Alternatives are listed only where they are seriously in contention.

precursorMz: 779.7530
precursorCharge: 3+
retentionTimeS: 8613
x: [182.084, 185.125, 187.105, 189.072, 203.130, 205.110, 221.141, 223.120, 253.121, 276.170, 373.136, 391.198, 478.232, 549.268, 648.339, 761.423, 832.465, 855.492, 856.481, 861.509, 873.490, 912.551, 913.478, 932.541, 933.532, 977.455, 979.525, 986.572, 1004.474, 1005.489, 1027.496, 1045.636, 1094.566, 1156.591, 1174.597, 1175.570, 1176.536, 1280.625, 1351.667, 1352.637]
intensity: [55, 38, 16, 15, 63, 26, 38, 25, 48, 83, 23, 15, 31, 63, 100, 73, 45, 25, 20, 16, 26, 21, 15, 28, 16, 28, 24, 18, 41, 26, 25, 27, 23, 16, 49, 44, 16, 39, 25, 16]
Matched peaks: y2 +TR 276.170; y3 +D 391.198; y4 +S 478.232; y5 +A 549.268; y6 +V 648.339; y7 +I 761.423; y8 +A 832.465; y9 +F 979.525; y10 +D 1094.566; y12 +GE 1280.625; y13 +A 1351.667; b9 873.490; b10 +I 986.572; b9-H2O 855.492
Ranking: {"VFNGGTILAIAGEDFAIVASDTR": "99%"}
Modified residues: none
Molecular formula: C104H165N27O34
Explained intensity: 44%
Backbone bonds with an ion: 12 of 22
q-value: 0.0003
From protein: Proteasome subunit beta type-1 (PSMB1, P20618)
Protein positions: 34-56
Measured neutral mass: 2336.237 Da
Termini: one end was not made by the enzyme

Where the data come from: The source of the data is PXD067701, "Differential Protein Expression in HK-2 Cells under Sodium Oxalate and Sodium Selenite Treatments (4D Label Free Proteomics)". Organism of origin: Homo sapiens. Experimental condition: strain: HK-2; material: cells; treatment: sodium oxalate. Digestion enzyme: trypsin. How were the spectra acquired? On Q Exactive, using HCD.